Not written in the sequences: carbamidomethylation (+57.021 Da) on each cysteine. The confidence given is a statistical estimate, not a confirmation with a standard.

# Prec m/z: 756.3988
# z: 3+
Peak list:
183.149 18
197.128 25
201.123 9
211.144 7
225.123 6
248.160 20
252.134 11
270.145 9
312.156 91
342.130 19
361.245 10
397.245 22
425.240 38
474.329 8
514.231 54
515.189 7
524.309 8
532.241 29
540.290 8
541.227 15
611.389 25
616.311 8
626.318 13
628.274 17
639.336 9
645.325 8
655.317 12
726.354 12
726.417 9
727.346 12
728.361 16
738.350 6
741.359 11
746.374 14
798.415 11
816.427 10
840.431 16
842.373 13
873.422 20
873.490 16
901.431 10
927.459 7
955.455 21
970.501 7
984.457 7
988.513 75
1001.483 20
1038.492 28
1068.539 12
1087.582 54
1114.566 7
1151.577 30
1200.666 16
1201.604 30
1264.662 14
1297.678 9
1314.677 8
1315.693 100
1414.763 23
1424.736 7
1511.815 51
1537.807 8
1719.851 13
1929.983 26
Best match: (pyro)-QLIPIYNQISIQFADLHDR
Conf.: confident, 99%
Molecular formula: C104H159N27O30
Monoisotopic mass: 2266.1746 Da
Explained intensity: 16%
Protein's organism: Saccharomyces cerevisiae
Ions assigned: 540.290 (y4), 655.317 (y5), 726.354 (y6), 873.422 (y7), 1001.483 (y8), 1114.566 (y9), 1201.604 (y10), 1314.677 (y11), 1719.851 (y14), 1929.983 (y16), 225.123 (b2), 984.457 (y8-NH3), 1424.736 (y12-H2O), 197.128 (a2)

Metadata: The material is from Saccharomyces cerevisiae. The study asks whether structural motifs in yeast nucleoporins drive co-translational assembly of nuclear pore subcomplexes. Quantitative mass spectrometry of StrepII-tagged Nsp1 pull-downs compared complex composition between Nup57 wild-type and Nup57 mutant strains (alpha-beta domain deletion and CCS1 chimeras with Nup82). The sample: material: affinity pull-down eluate. The protease used was trypsin. The peptides were measured on Orbitrap Fusion Lumos. Charge deconvolution was applied to those fragments whose charge was readable.